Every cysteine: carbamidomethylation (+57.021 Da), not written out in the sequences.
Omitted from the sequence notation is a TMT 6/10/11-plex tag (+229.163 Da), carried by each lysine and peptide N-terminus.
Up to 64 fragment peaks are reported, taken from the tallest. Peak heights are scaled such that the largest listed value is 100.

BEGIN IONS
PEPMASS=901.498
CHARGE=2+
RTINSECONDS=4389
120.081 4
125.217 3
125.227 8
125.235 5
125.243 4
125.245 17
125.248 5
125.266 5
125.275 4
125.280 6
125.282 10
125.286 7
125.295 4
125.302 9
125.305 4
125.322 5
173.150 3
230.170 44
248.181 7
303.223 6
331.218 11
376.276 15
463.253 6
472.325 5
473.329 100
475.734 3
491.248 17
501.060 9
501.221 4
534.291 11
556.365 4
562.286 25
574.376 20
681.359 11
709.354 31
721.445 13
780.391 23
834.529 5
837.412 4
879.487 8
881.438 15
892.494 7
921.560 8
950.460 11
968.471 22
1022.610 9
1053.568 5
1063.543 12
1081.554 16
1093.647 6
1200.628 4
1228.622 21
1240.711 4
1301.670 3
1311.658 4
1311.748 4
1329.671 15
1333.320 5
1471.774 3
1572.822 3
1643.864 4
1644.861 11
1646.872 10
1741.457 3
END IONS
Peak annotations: 473.329 -> y2+, 230.170 -> intact tag, 709.354 -> b4+, 562.286 -> b3+, 780.391 -> b5+, 968.471 -> b7+, 1228.622 -> b9+, 574.376 -> y3+, 491.248 -> b2+, 1081.554 -> b8+, 376.276 -> y1+, 881.438 -> b6+, 1329.671 -> b10+, 721.445 -> y4+, 1063.543 -> b8-H2O+, 534.291 -> a3+, 681.359 -> a4+, 950.460 -> b7-H2O+, 331.218 -> b1+, 1022.610 -> y7+, 921.560 -> y6+, 892.494 -> precursor-H2O++, 463.253 -> a2+, 1093.647 -> y8+, 303.223 -> a1+, 834.529 -> y5+, 120.081 -> F immonium, 1200.628 -> a9+, 1240.711 -> y9+, 1311.658 -> b10-H2O+, 556.365 -> y3-H2O+, 1311.748 -> y10+, 1471.774 -> y11+, 1301.670 -> a10+
Proposed sequence: TCAFATSLFTPK
Match probability: 99%
PTMs: only the fixed ones | Theoretical neutral mass: 1800.9850 Da | Intensity explained: 74% | Backbone bonds with an ion: 11 of 11 | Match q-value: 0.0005

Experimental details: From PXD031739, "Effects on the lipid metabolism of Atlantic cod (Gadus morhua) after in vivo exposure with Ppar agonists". The analysed material came from Gadus morhua. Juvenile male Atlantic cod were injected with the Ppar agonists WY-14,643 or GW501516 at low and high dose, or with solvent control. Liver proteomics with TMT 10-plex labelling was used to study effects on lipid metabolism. Sample conditions: material: liver. Digestion protease: trypsin. Setup: Q Exactive, HCD.